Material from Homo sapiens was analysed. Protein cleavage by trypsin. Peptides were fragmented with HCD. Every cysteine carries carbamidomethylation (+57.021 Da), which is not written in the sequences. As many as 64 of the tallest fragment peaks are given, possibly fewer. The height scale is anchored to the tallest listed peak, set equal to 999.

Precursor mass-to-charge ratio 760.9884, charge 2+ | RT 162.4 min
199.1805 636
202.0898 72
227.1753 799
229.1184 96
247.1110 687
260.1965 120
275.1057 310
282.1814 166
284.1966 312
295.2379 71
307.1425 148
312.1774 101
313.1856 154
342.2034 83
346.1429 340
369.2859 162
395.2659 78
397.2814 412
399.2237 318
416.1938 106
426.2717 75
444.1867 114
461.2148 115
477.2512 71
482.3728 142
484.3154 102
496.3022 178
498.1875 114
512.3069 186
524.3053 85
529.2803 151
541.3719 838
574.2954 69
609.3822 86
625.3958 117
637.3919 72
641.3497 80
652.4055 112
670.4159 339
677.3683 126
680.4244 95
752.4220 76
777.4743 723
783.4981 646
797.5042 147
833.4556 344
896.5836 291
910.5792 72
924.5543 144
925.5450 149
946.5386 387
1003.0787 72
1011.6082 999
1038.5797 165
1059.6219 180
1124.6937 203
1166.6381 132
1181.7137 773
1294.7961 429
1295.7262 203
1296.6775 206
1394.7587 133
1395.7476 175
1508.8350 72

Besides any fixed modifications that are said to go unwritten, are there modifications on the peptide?
Yes, as follows: deamidation on Q9.

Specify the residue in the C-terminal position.
The residue is lysine (K).

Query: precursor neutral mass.
The value is 1519.962 Da, the product of (m/z − 1.00728) and 2.

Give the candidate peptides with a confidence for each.
LLLGIDILQ(+0.98)PAIIK, probability 99%

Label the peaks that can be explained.
- a2, 199.1805
- b2, 227.1753
- internal ID, 229.1184
- y2, 260.1965
- internal PAI, 282.1814
- internal LLG, 284.1966
- internal IDI, 342.2034
- a4, 369.2859
- internal PAII, 395.2659
- b4, 397.2814
- internal LGID, 399.2237
- y5, 541.3719
- b6, 625.3958
- y6, 670.4159
- y7, 783.4981
- y8, 896.5836
- y9, 1011.6082
- y10, 1124.6937
- y11, 1181.7137
- y12, 1294.7961

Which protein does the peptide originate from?
Fanconi anemia group D2 protein (FANCD2, Q9BXW9), residues 138 to 151.

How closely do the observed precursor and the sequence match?
The calculated value is m/z 760.9867, and the resulting error is +2.2 ppm.

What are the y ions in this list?
y2, y5, y6, y7, y8, y9, y10, y11 and y12.